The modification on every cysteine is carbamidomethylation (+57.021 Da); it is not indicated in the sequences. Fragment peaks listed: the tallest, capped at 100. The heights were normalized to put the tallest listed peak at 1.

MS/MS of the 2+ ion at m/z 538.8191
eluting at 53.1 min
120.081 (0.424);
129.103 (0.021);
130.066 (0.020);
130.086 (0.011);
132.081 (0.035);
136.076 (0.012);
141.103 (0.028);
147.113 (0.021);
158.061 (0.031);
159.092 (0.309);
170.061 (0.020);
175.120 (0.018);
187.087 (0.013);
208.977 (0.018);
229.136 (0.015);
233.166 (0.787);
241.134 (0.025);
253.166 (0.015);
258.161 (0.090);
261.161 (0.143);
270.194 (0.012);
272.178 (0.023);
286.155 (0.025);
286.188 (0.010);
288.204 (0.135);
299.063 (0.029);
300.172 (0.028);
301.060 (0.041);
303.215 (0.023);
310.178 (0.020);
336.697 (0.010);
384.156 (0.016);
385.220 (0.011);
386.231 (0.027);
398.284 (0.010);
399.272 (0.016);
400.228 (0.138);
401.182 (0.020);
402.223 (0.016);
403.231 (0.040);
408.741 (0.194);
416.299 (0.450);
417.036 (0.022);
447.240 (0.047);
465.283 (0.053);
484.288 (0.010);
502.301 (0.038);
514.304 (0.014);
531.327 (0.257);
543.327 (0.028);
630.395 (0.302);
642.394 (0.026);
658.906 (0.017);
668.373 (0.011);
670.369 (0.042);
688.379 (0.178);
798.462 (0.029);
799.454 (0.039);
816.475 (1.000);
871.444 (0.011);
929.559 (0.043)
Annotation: 147.113: y1 | 303.215: y2 | 416.299: y3 | 531.327: y4 | 630.395: y5 | 816.475: y6 | 408.741: y6++ | 929.559: y7 | 465.283: y7++ | 261.161: b2 | 447.240: b3 | 129.103: y1-H2O | 130.086: y1-NH3 | 286.188: y2-NH3 | 399.272: y3-NH3 | 514.304: y4-NH3 | 798.462: y6-H2O | 799.454: y6-NH3 | 400.228: y6-NH3++ | 233.166: a2 | 258.161: internal WV-CO | 270.194: internal LR | 272.178: internal IW-CO | 286.155: internal WV | 300.172: internal IW | 385.220: internal DLR | 401.182: internal WVD | 484.288: internal VDLR | 120.081: immonium F | 159.092: immonium W
ID: FIWVDLRK
P(correct): 99%
PTMs: none
Chemical formula: C53H81N13O11
Monoisotopic mass: 1075.6179 Da
From protein: 1-aminocyclopropane-1-carboxylate synthase-like protein 1 (ACCS, Q96QU6)
Protein's organism: Homo sapiens

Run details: This one is from Homo sapiens. Fragmented by HCD.